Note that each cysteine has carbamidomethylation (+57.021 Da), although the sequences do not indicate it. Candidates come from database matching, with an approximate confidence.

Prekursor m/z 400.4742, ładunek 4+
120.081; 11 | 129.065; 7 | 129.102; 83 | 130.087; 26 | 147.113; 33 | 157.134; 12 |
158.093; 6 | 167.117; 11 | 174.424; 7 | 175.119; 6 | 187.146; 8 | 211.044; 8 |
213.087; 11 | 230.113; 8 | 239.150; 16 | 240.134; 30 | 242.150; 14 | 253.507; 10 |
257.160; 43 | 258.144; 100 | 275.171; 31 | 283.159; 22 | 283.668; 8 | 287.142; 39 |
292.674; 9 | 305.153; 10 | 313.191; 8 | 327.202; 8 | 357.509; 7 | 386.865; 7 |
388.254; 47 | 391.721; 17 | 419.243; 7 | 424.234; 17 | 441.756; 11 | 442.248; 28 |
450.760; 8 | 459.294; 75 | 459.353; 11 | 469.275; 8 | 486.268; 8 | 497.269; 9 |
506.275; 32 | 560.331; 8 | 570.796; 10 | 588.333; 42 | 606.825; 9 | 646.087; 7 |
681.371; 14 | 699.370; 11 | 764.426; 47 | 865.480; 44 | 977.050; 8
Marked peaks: 129.102 b2++, 130.087 y1-NH3+, 147.113 y1+, 230.113 internal TQ, 242.150 internal IQ, 257.160 y2-H2O+, 258.144 y2-NH3+, 275.171 y2+, 283.668 b5-H2O++, 292.674 b5++, 388.254 y3+, 391.721 b7++, 442.248 b8++, 459.294 y4+, 469.275 b4-H2O+, 497.269 b9-H2O++, 506.275 b9++, 570.796 b10++, 588.333 y5+, 699.370 y6-NH3+, 764.426 b7-H2O+, 865.480 b8-H2O+
Proposed sequence: KKETPPTTQEAIQK (prob. 0.99)
Modified residues: none
Formula: C69H119N19O24
Theoretical neutral mass: 1597.8675 Da
Explained intensity: 67%
Backbone bonds with an ion: 9 of 13
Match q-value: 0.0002
Protein match: Charged multivesicular body protein 4b (NEMVEDRAFT_v1g239385, A7RMK0)
Position in protein: 8-21

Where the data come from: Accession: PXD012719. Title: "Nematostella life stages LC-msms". The sample originates from Nematostella vectensis. The sample was digested using trypsin. Mass spectrometer: Q Exactive. The software merged each recognised isotope cluster into one peak at charge 1.